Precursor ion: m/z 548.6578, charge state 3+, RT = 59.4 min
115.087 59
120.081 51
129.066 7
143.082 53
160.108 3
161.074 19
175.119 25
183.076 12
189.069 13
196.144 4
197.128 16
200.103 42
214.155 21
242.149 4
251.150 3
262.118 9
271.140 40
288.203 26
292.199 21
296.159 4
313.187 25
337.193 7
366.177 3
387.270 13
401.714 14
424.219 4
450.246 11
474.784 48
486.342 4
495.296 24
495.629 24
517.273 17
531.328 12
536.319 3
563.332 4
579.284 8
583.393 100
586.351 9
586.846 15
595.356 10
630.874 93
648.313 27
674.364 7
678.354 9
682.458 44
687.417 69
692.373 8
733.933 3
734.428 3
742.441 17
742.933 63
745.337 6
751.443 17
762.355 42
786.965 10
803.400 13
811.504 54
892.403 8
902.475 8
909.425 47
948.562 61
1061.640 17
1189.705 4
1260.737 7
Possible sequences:
1) AAQIAQLHEVPVIVR (0.99)
Modifications: none
Chemical formula: C74H126N22O20
Precursor mass error: -0.2 ppm
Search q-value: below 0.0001
Source protein: ParB-like partition protein (Pden_0007, A1AXY0)
Organism: Paracoccus denitrificans
Order not fixed by the main ion series: I13-V14
Identified fragments: 115.09 -> a2, 143.08 -> b2, 175.12 -> y1, 197.13 -> VP internal, 200.10 -> AQ internal, 214.16 -> QI-CO internal, 242.15 -> QI internal, 251.15 -> LH internal, 271.14 -> b3, 292.20 -> y5(2+), 313.19 -> AQI internal, 366.18 -> HEV internal, 387.27 -> y3, 450.25 -> AQLH internal, 474.78 -> y8(2+), 486.34 -> y4, 531.33 -> y9(2+), 583.39 -> y5, 586.35 -> y10-H2O(2+), 586.85 -> y10-NH3(2+), 595.36 -> y10(2+), 630.87 -> y11(2+), 682.46 -> y6, 687.42 -> y12(2+), 742.44 -> y13-H2O(2+), 742.93 -> y13-NH3(2+), 751.44 -> y13(2+), 786.97 -> y14(2+), 811.50 -> y7, 948.56 -> y8, 1061.64 -> y9, 1189.71 -> y10, 1260.74 -> y11

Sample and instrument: Organism: Paracoccus denitrificans SD1. Conditions of this sample: material: cells. Digestion: trypsin. The mass spectrometer used was Orbitrap Exploris 480, with HCD as the fragmentation method.